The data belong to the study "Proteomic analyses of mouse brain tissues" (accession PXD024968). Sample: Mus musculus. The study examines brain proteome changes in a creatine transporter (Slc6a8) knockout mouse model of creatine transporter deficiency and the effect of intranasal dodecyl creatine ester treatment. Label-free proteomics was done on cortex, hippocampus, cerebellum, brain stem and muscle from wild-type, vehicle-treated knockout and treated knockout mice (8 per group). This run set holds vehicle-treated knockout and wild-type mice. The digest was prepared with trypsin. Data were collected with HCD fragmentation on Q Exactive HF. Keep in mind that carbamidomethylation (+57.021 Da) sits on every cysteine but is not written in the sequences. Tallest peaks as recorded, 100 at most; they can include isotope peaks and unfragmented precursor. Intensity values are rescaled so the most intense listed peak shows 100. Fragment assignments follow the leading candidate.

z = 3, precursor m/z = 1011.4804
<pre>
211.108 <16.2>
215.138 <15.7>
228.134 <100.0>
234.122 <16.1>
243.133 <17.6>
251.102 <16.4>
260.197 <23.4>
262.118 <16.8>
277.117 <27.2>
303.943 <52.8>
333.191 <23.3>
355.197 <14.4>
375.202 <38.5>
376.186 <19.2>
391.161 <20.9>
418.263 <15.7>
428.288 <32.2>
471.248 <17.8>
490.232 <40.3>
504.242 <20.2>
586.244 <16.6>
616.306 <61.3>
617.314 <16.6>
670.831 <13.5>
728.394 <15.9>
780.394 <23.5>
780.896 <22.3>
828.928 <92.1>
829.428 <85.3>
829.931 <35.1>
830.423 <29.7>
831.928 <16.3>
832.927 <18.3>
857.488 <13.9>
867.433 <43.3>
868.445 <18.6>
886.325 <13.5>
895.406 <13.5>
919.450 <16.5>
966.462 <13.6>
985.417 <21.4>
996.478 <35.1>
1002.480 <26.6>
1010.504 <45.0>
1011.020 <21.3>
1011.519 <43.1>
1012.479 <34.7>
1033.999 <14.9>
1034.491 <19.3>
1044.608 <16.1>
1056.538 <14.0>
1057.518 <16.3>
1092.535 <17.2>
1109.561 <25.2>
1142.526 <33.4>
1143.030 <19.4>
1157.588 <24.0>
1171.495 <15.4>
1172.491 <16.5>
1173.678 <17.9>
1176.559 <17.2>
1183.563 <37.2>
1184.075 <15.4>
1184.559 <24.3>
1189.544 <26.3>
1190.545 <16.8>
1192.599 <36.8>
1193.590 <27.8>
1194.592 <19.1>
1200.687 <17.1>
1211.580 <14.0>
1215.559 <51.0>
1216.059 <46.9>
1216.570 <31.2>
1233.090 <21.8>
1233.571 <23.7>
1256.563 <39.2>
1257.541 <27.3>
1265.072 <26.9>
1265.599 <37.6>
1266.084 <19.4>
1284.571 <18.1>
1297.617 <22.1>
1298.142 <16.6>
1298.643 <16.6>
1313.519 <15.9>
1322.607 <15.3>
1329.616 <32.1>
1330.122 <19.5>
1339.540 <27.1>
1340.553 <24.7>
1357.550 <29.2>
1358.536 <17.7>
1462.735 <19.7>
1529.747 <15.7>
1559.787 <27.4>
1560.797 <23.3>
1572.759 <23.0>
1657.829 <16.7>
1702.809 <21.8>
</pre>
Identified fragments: 867.433 = y7 | 996.478 = y8 +E | 1109.561 = y9 +I | 1572.759 = y13 | 1033.999 = y17^2 | 1215.559 = y20^2 +FTD | 1329.616 = y22^2 +EV | 228.134 = b2 +IN | 375.202 = b3 +F | 504.242 = b4 +E | 966.462 = b8 | 490.232 = y8-NH3^2 | 1092.535 = y9-NH3 | 1192.599 = y10-CH4SO | 1183.563 = y20-CH4SO^2 | 1297.617 = y22-CH4SO^2 | 211.108 = b2-NH3 | 376.186 = internal FEV | 391.161 = internal NFE | 1216.059 = y20^2 M+1 | 1216.570 = y20^2 M+2 | 1330.122 = y22^2 M+1
Best match: INFEVFTDTTYESTKM(ox)IEGVLYEMR
How sure: fairly high, 90%
Modified residues: oxidation on M16 | Calculated monoisotopic mass: 3031.4195 Da | Precursor mass error: -0.0 ppm | Matched intensity: 27% | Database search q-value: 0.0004 | Taxon: Mus musculus | Observed mass: 3031.419 Da